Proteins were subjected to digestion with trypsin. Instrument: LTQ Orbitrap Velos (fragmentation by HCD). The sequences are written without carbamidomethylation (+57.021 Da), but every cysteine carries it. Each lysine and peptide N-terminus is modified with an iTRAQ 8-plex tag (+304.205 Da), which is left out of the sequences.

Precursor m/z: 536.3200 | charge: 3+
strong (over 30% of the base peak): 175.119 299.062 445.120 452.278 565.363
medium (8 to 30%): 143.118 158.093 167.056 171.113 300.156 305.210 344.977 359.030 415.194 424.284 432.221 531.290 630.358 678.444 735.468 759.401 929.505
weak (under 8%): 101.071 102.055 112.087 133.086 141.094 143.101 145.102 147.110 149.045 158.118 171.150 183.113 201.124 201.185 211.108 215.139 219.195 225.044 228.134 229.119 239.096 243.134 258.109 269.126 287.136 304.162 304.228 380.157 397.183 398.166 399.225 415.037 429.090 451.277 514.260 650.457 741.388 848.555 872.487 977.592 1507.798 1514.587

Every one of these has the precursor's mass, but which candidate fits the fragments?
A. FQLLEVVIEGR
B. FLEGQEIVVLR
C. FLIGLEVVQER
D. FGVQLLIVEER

Candidate C. Number of matched b and y ions: 2 for A, 3 for B, 14 for C and 3 for D.

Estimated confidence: 0.99
Fragment ions:
101.071: Q immonium
102.055: E immonium
112.087: R-NH3 immonium
143.118: int. IG-CO
158.093: y1-NH3
171.113: int. IG
175.119: y1
201.124: int. EV-CO
211.108: int. EV-H2O
215.139: int. LE-CO
228.134: int. VQ
229.119: int. EV
243.134: int. LE
258.109: int. QE
287.136: y2-NH3
300.156: int. GLE
304.162: y2
305.210: intact tag
399.225: int. GLEV
415.194: y3-NH3
424.284: a1
432.221: y3
452.278: b1
514.260: y4-NH3
531.290: y4
565.363: b2
630.358: y5
650.457: a3
678.444: b3
735.468: b4
741.388: y6-H2O
759.401: y6
848.555: b5
872.487: y7
929.505: y8
977.592: b6